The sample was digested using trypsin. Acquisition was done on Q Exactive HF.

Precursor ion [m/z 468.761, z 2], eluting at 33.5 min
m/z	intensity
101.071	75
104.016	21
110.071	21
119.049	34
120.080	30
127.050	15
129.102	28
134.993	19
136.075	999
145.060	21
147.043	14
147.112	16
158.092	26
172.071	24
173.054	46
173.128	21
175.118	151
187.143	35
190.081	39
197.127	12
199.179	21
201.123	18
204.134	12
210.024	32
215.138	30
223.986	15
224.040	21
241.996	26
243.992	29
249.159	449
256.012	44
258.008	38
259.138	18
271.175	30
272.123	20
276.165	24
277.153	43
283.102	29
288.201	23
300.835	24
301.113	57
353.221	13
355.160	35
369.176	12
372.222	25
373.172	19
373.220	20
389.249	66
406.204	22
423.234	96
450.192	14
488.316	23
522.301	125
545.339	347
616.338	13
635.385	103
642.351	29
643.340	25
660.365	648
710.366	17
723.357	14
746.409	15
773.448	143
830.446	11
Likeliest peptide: YLDGVTIR, probability 0.98
PTMs: none
Formula: C42H69N11O13
Theoretical neutral mass: 935.5076 Da
Matched intensity: 72%
Peak labels:
101.071	75	?
104.016	21	?
110.071	21	?
119.049	34	?
120.080	30	?
127.050	15	?
129.102	28	?
134.993	19	?
136.075	999	immonium Y
145.060	21	internal DG-CO
147.043	14	?
147.112	16	?
158.092	26	y1-NH3+
172.071	24	?
173.054	46	internal DG
173.128	21	internal VT-CO
175.118	151	y1+
187.143	35	internal TI-CO
190.081	39	?
197.127	12	internal TI-H2O
199.179	21	?
201.123	18	internal VT
204.134	12	?
210.024	32	?
215.138	30	internal TI
223.986	15	?
224.040	21	?
241.996	26	?
243.992	29	?
249.159	449	a2+
256.012	44	?
258.008	38	?
259.138	18	?
271.175	30	y2-NH3+
272.123	20	internal DGV
276.165	24	?
277.153	43	b2+
283.102	29	?
288.201	23	y2+
300.835	24	?
301.113	57	?
353.221	13	?
355.160	35	?
369.176	12	?
372.222	25	y3-NH3+
373.172	19	internal DGVT
373.220	20	?
389.249	66	y3+
406.204	22	?
423.234	96	?
450.192	14	?
488.316	23	y4+
522.301	125	?
545.339	347	y5+
616.338	13	?
635.385	103	?
642.351	29	y6-H2O+
643.340	25	y6-NH3+
660.365	648	y6+
710.366	17	?
723.357	14	?
746.409	15	?
773.448	143	y7+
830.446	11	?